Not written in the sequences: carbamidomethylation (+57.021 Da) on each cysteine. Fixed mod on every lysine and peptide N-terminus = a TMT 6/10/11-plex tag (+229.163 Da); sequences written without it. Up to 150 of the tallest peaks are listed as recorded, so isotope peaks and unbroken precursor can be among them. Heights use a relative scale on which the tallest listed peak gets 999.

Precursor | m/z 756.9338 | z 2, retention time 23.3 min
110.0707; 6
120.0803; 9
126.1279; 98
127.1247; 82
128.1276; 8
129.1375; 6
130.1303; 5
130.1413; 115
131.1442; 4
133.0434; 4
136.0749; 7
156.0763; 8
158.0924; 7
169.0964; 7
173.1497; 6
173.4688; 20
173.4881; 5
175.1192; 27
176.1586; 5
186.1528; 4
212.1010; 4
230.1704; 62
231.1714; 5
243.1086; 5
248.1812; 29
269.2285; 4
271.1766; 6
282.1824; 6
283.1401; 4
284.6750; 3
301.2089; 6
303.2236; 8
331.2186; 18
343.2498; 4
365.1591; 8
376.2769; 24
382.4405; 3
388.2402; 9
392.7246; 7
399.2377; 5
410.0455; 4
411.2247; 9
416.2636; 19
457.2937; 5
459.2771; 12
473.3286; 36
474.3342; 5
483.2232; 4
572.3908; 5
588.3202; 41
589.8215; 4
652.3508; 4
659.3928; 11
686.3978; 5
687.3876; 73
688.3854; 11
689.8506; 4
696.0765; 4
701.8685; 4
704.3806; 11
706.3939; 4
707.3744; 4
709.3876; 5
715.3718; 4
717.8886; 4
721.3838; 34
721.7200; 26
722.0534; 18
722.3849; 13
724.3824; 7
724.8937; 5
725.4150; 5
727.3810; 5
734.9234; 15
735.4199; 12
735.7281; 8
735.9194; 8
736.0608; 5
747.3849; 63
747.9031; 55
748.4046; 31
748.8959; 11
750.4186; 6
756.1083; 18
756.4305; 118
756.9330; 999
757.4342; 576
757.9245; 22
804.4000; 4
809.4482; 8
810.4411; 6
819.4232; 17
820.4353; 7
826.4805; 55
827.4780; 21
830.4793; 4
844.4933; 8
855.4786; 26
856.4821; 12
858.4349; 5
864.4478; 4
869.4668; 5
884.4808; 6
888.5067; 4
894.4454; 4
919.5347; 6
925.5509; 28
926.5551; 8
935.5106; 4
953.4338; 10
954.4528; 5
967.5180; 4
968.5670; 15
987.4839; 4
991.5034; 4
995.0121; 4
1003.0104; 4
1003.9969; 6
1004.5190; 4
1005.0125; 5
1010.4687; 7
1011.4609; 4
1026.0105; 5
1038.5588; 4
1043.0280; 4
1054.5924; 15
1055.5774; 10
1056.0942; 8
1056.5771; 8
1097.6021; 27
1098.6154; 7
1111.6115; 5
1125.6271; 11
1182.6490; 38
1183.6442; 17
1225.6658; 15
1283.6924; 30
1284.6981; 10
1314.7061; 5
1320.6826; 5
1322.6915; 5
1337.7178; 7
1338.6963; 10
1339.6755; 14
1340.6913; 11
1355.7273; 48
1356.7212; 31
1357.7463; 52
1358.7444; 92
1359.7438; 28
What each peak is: 126.1279 reporter ion, 127.1247 reporter ion, 128.1276 reporter ion, 129.1375 reporter ion, 130.1303 reporter ion, 130.1413 reporter ion, 131.1442 reporter ion, 158.0924 y1-NH3, 175.1192 y1, 230.1704 whole tag, 231.1714 whole tag+i, 271.1766 y2-NH3, 282.1824 internal PAL, 303.2236 a1, 331.2186 b1, 388.2402 b2, 399.2377 y3-NH3, 411.2247 internal PALE, 416.2636 y3, 459.2771 b3, 588.3202 b4, 659.3928 a5, 687.3876 b5, 688.3854 b5+i, 756.9330 precursor(2+), 757.4342 precursor(2+)+i, 809.4482 y7-NH3, 826.4805 y7, 827.4780 y7+i, 855.4786 b7, 856.4821 b7+i, 925.5509 y8, 926.5551 y8+i, 968.5670 b8, 1054.5924 y9, 1097.6021 b9, 1125.6271 y10, 1182.6490 y11, 1183.6442 y11+i, 1225.6658 b10
Assignment: TGAEVPALEQLR (99%)
Precursor mass error: +1.3 ppm
Matched intensity: 66%
Cleavages seen: 10 of 11
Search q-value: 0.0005
Residues whose order the peaks leave open: P6-A7

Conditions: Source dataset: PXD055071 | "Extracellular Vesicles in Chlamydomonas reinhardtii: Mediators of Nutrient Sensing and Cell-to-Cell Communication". Species: Chlamydomonas reinhardtii. The sample: material: extracellular vesicles from culture medium. Protease: trypsin. Fragmentation was carried out by HCD, with Orbitrap Fusion as the instrument.